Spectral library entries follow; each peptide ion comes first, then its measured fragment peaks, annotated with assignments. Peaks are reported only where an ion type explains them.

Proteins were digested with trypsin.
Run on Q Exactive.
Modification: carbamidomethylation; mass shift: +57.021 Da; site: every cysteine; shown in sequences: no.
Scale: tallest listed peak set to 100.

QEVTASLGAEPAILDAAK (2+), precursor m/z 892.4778
peak_mz: 101.0714, rel: 12, id: a1
peak_mz: 129.0661, rel: 9, id: int GA
peak_mz: 129.1019, rel: 8, id: y1-H2O
peak_mz: 130.0865, rel: 9, id: y1-NH3
peak_mz: 147.1131, rel: 7, id: y1
peak_mz: 159.0770, rel: 5, id: int AS
peak_mz: 169.0977, rel: 24, id: int PA
peak_mz: 173.0919, rel: 9, id: int TA
peak_mz: 201.1241, rel: 8, id: y2-NH3
peak_mz: 218.1505, rel: 10, id: y2
peak_mz: 229.1171, rel: 7, id: int EV
peak_mz: 230.1133, rel: 44, id: a2
peak_mz: 240.0974, rel: 42, id: b2-H2O
peak_mz: 241.0809, rel: 10, id: b2-NH3
peak_mz: 258.1087, rel: 85, id: b2
peak_mz: 282.1818, rel: 33, id: int PAI
peak_mz: 289.1860, rel: 29, id: y3
peak_mz: 339.1667, rel: 33, id: b3-H2O
peak_mz: 340.1490, rel: 13, id: b3-NH3
peak_mz: 357.1766, rel: 39, id: b3
peak_mz: 371.1895, rel: 6, id: int LGAE
peak_mz: 404.2134, rel: 25, id: y4
peak_mz: 440.2116, rel: 15, id: b4-H2O
peak_mz: 441.2004, rel: 21, id: b4-NH3
peak_mz: 458.2267, rel: 7, id: b4
peak_mz: 510.2932, rel: 24, id: int PAILD
peak_mz: 517.2972, rel: 39, id: y5
peak_mz: 630.3841, rel: 9, id: y6
peak_mz: 798.4711, rel: 100, id: y8
peak_mz: 998.5486, rel: 9, id: y10
peak_mz: 1055.5791, rel: 48, id: y11
peak_mz: 1168.6521, rel: 12, id: y12
peak_mz: 1255.6683, rel: 50, id: y13
peak_mz: 1326.7312, rel: 9, id: y14
Match confidence: 99%

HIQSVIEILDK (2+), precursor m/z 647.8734
peak_mz: 102.0546, rel: 12, id: immonium E
peak_mz: 110.0717, rel: 93, id: immonium H
peak_mz: 129.1024, rel: 49, id: y1-H2O
peak_mz: 130.0865, rel: 32, id: y1-NH3
peak_mz: 147.1123, rel: 44, id: y1
peak_mz: 223.1558, rel: 100, id: a2
peak_mz: 244.1309, rel: 9, id: y2-H2O
peak_mz: 251.1508, rel: 44, id: b2
peak_mz: 262.1403, rel: 30, id: y2
peak_mz: 361.1978, rel: 23, id: b3-H2O
peak_mz: 375.2237, rel: 20, id: y3
peak_mz: 488.2991, rel: 9, id: y4
peak_mz: 617.3589, rel: 10, id: y5
peak_mz: 678.3867, rel: 10, id: b6
peak_mz: 730.4346, rel: 8, id: y6
peak_mz: 807.4340, rel: 32, id: b7
Match confidence: 99%

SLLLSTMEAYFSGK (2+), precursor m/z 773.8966
peak_mz: 104.0532, rel: 7, id: immonium M
peak_mz: 120.0812, rel: 8, id: immonium F
peak_mz: 136.0757, rel: 10, id: immonium Y
peak_mz: 147.1127, rel: 3, id: y1
peak_mz: 173.1287, rel: 76, id: a2
peak_mz: 199.1807, rel: 15, id: int LL-CO
peak_mz: 201.1235, rel: 100, id: b2
peak_mz: 204.1342, rel: 12, id: y2
peak_mz: 227.1754, rel: 7, id: int LL
peak_mz: 233.0967, rel: 2, id: int TM
peak_mz: 235.1089, rel: 3, id: int AY
peak_mz: 261.0905, rel: 3, id: int ME
peak_mz: 291.1664, rel: 26, id: y3
peak_mz: 296.1958, rel: 4, id: b3-H2O
peak_mz: 314.2076, rel: 43, id: b3
peak_mz: 332.1275, rel: 5, id: int MEA
peak_mz: 438.2353, rel: 23, id: y4
peak_mz: 601.2967, rel: 13, id: y5
peak_mz: 672.3357, rel: 10, id: y6
peak_mz: 801.3757, rel: 7, id: y7
peak_mz: 1033.4587, rel: 5, id: y9
peak_mz: 1120.4976, rel: 31, id: y10
peak_mz: 1233.5710, rel: 7, id: y11
Match confidence: 99%

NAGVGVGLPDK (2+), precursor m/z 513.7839
peak_mz: 72.0816, rel: 52, id: immonium V
peak_mz: 84.0813, rel: 19, id: immonium K-NH3
peak_mz: 86.0972, rel: 37, id: immonium L/I
peak_mz: 87.0558, rel: 10, id: a1
peak_mz: 88.0399, rel: 18, id: immonium D
peak_mz: 129.1024, rel: 32, id: y1-H2O
peak_mz: 130.0864, rel: 10, id: y1-NH3
peak_mz: 143.1182, rel: 32, id: int GL-CO
peak_mz: 147.1131, rel: 17, id: y1
peak_mz: 157.0975, rel: 4, id: int GV
peak_mz: 158.0929, rel: 45, id: a2
peak_mz: 169.0614, rel: 5, id: b2-NH3
peak_mz: 171.1132, rel: 9, id: int GL
peak_mz: 186.0876, rel: 61, id: b2
peak_mz: 213.0872, rel: 6, id: int PD
peak_mz: 214.1188, rel: 8, id: int GVG
peak_mz: 226.0829, rel: 5, id: b3-NH3
peak_mz: 243.1089, rel: 26, id: b3
peak_mz: 262.1401, rel: 10, id: y2
peak_mz: 327.2030, rel: 4, id: int GVGL
peak_mz: 341.1821, rel: 12, id: y3-H2O
peak_mz: 359.1927, rel: 100, id: y3
peak_mz: 472.2785, rel: 4, id: y4
peak_mz: 529.2989, rel: 22, id: y5
peak_mz: 628.3676, rel: 6, id: y6
peak_mz: 685.3889, rel: 41, id: y7
peak_mz: 784.4556, rel: 5, id: y8
peak_mz: 841.4795, rel: 25, id: y9
Match confidence: 99%